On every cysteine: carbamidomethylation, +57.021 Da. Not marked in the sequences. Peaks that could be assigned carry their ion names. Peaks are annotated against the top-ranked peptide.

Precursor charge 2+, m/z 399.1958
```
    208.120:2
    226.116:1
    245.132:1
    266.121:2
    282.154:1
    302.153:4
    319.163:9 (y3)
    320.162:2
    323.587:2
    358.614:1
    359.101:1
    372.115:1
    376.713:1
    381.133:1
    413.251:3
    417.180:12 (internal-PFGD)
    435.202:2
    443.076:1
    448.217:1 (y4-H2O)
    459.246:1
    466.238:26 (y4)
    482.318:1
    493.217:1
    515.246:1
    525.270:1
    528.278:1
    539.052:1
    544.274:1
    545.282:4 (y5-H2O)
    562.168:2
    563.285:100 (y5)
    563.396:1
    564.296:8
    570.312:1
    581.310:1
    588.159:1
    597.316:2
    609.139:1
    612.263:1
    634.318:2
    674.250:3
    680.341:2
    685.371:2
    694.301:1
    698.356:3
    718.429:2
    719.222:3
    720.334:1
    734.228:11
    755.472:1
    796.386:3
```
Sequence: SFPFGDK
Match probability: 70%
Observed mass: 796.377 Da

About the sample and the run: Derived from Phytophthora nicotianae. Recorded for this sample: material: zoospore flagella membrane fraction; time: zoospore stage; medium: V8 liquid medium, then 2% water agar for 7 days, zoospores released in water; extract: membrane-enriched (Mem-PER), SDS-PAGE gel band in-gel tryptic digest. Proteolytic enzyme: trypsin. MS used: timsTOF Pro.